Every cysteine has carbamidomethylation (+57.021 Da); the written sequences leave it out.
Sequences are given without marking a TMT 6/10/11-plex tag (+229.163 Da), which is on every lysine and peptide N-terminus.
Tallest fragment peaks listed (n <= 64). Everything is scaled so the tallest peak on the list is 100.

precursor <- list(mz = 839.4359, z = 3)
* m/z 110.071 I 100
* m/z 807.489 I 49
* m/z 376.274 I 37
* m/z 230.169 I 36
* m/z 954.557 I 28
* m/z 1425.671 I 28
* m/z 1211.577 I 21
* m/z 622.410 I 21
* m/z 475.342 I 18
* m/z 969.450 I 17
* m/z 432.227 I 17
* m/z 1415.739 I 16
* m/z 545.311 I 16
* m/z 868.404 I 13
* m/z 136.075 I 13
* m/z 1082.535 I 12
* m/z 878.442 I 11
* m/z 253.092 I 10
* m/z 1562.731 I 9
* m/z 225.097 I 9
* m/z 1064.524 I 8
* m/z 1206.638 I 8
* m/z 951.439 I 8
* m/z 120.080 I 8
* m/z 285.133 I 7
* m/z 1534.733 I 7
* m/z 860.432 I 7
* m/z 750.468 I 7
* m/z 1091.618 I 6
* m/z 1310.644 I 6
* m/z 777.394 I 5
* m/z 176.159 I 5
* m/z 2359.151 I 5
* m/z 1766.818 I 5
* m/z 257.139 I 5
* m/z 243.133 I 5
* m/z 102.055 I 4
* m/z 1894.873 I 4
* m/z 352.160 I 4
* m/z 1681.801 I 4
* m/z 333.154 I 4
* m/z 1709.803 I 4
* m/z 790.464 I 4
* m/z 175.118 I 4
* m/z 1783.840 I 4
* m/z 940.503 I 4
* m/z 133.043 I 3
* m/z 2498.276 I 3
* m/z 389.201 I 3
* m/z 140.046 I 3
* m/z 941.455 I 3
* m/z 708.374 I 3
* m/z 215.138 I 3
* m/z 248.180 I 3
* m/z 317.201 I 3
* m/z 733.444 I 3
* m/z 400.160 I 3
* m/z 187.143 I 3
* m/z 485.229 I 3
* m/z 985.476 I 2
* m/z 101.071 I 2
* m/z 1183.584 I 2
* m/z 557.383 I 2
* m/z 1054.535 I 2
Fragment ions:
ion	m/z
y1 +K	376.274
y2 +V	475.342
y3 +F	622.410
y4 +Q	750.468
y5 +G	807.489
y6 +F	954.557
y7 +H	1091.618
y8 +D	1206.638
b1 +S	317.201
b2 +D	432.227
b3 +L	545.311
b4 +Y	708.374
b5 +C	868.404
b6 +T	969.450
b7 +L	1082.535
b8 +E	1211.577
b9 +V	1310.644
b10 +D	1425.671
b11 +H	1562.731
b12 +F	1709.803
b13 +G	1766.818
b14 +Q	1894.873
y4-NH3	733.444
y5-NH3	790.464
b6-H2O	951.439
b7-H2O	1064.524
a6	941.455
a7	1054.535
a8	1183.584
a11	1534.733
a12	1681.801
int(TL-CO)	187.143
int(TL)	215.138
int(DH-CO)	225.097
int(LE)	243.133
int(DH)	253.092
int(HF-CO)	257.139
int(HF)	285.133
int(FGQ)	333.154
int(VDH)	352.160
int(DHF)	400.160
Q immonium	101.071
E immonium	102.055
H immonium	110.071
F immonium	120.080
C(cam) immonium	133.043
Y immonium	136.075
cleaved tag	230.169
Candidate: SDLYCTLEVDHFGQFVK (prob. 99%)
Elemental formula: C109[13C]8H176N24[15N]2O33S
Error: +1.4 ppm
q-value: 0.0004
Protein: Active breakpoint cluster region-related protein (NEMVEDRAFT_v1g239294, A7RM51)
Residues: 475-491
Species: Nematostella vectensis
Measured neutral mass: 2515.286 Da
Order not fixed by the main ion series: none

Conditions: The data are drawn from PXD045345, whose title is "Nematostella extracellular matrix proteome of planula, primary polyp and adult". Organism: Nematostella vectensis. The sample: material: decellularized mesoglea (extracellular matrix). Digestion enzyme: trypsin. MS instrument: Q Exactive.